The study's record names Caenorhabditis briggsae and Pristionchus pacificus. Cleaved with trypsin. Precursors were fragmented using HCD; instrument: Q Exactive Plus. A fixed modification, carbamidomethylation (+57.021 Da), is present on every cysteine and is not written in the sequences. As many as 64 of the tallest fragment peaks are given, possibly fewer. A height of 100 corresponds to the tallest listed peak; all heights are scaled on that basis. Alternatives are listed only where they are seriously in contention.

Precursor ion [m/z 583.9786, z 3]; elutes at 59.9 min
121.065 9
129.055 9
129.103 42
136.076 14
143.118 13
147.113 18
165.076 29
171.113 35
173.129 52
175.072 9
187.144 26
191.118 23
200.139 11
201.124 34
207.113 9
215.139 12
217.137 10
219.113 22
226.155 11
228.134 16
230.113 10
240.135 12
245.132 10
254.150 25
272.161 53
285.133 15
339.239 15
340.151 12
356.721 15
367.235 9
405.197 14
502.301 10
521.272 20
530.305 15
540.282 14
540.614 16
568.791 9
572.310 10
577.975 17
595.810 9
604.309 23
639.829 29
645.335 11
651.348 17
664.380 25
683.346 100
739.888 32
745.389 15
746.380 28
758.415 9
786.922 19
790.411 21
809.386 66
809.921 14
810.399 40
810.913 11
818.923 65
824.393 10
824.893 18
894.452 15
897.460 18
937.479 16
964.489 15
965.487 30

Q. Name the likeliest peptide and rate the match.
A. IGTLSAAAQKPFGDM[+15.9949]VK
Match confidence: 0.99

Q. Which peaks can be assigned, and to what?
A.
  129.103 y1-H2O
  143.118 a2
  147.113 y1
  171.113 b2
  187.144 TL-CO internal
  215.139 TL internal
  226.155 KP internal
  230.113 SAA internal
  254.150 b3-H2O
  272.161 b3
  367.235 b4-H2O
  405.197 y7²⁺
  568.791 y10²⁺
  572.310 y11-CH4SO²⁺
  577.975 prec-H2O³⁺
  604.309 y11²⁺
  639.829 y12²⁺
  651.348 y13-CH4SO²⁺
  683.346 y13²⁺
  739.888 y14²⁺
  745.389 y7-CH4SO
  758.415 y15-CH4SO²⁺
  786.922 y16-CH4SO²⁺
  790.411 y15²⁺
  809.386 y7
  809.921 y16-H2O²⁺
  818.923 y16²⁺
  937.479 y8
Likely interfering peptide: SIAFTDGAVAGR/2 at m/z 582.81, with b2 201.124, y6 530.305, y7 645.335, y8 746.380, y10 964.489